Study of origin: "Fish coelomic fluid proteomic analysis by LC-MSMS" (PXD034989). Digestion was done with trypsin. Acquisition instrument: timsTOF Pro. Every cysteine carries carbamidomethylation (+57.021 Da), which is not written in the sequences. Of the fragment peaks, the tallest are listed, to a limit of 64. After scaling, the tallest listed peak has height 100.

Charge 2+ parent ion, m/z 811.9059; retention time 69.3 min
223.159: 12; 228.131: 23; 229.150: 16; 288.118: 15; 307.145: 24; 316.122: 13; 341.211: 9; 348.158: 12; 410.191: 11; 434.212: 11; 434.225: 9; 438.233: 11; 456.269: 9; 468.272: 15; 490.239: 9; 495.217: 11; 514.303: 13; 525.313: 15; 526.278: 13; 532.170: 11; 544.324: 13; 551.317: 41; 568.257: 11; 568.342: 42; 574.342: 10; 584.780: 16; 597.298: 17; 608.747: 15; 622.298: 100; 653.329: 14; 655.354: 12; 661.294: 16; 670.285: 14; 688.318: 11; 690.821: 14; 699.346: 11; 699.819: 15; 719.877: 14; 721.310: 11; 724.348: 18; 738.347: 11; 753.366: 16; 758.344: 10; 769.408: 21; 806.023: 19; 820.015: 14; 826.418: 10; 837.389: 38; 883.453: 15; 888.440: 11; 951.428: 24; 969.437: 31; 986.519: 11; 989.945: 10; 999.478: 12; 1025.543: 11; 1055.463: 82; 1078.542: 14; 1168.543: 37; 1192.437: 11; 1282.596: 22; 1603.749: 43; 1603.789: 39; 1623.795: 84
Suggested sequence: AGVINLSMNTPAFCK [secure]
Monoisotopic mass: 1621.7956 Da
Error: +1.0 ppm
Matched intensity: 35%
Backbone bonds with an ion: 7 of 14
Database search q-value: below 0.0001
Neutral mass: 1621.797 Da
Peak annotations: b3 228.131, y2 307.145, y7-H2O++ 410.191, b5-NH3 438.233, b6-NH3 551.317, b6 568.342, y10++ 584.780, y5 622.298, y7 837.389, y9 1055.463, y10 1168.543, y11 1282.596